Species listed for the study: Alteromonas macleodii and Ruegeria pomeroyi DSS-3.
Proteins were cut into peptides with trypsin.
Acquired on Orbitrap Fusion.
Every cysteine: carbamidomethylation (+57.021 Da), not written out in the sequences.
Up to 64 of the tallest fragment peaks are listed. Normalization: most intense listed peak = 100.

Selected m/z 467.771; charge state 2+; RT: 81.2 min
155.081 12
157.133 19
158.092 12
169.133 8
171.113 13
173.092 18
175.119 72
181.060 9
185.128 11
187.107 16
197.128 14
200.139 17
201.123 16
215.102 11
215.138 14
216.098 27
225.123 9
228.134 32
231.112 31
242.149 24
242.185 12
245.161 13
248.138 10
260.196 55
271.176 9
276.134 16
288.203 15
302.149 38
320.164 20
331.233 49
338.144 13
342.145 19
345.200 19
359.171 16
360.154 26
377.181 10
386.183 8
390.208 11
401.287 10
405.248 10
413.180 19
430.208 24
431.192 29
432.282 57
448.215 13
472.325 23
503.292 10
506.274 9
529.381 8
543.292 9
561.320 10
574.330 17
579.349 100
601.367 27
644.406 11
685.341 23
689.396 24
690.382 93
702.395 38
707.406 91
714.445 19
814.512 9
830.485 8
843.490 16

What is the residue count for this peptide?
A total of 9 residues.

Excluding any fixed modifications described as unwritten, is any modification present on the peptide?
No modifications to list.

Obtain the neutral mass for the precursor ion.
933.527 Da, the result of (m/z minus 1.00728) times 2.

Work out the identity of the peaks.
260.196 -> y2 +LK | 331.233 -> y3 +A | 432.282 -> y4 +T | 579.349 -> y5 +F | 707.406 -> y6 +Q | 228.134 -> b3 +GGI | 242.185 -> y2-18 | 689.396 -> y6-18 | 690.382 -> y6-17 | 345.200 -> y6-18(2+) | 200.139 -> a3 | 359.171 -> int(QFT-18) | 377.181 -> int(QFT) | 448.215 -> int(QFTA)

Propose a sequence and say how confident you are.
#1 GGIQFTALK, probability 99%
Likely also present: TGGVNADVIALSQR, 3+, precursor 467.59. Ions: 175.119 -> y1 | 216.098 -> b3 | 390.208 -> y3 | 503.292 -> y4 | 574.330 -> y5